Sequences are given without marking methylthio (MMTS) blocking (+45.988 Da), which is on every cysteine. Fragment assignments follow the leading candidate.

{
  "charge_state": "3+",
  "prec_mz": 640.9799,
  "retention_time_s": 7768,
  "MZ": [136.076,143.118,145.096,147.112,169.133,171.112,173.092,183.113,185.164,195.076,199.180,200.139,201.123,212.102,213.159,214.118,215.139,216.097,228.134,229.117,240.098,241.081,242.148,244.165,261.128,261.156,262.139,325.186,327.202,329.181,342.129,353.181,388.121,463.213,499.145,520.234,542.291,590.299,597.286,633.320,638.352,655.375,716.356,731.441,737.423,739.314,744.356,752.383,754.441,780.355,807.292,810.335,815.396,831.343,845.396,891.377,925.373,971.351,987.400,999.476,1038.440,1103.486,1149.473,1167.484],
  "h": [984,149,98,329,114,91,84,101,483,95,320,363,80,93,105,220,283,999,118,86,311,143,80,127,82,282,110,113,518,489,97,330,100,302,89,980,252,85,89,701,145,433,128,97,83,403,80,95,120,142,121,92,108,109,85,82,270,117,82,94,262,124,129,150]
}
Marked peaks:
y1: 147.112
y2: 262.139
y4: 463.213
y5: 520.234
y6: 633.320
y7: 780.355
y9: 1038.440
y10: 1167.484
b2: 216.097
b3: 329.181
b5: 542.291
b6: 655.375
b7: 754.441
y7-CH4SO: 716.356
y8-CH4SO: 845.396
y8-H2O: 891.377
y10-CH4SO: 1103.486
y10-H2O: 1149.473
b6-NH3: 638.352
b7-NH3: 737.423
internal LG-CO: 143.118
internal LG: 171.112
internal IV-CO: 185.164
internal NI-CO: 200.139
internal VE-CO: 201.123
internal IV: 213.159
internal VN: 214.118
internal NI: 228.134
internal VE: 229.117
internal M[Oxidation]L: 261.128
internal NIV: 327.202
What it could be:
1. TNIVNLVEEEM[Oxidation]LGSNDK, firm, 99%
Calculated monoisotopic mass: 1919.9146 Da | Precursor mass error: +1.7 ppm | Matched intensity: 59% | Bond coverage: 12 of 16 | Measured neutral mass: 1919.918 Da | Residues the ladder does not order: T1-N2, V4-N5, S14-N15

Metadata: Taxonomy: Saccharomyces cerevisiae. Sample details: material: whole cell lysate, affinity pulldown eluate; medium: YPD; time: mid-exponential phase. Peptides were produced with trypsin as the protease. Spectra were acquired on Q Exactive.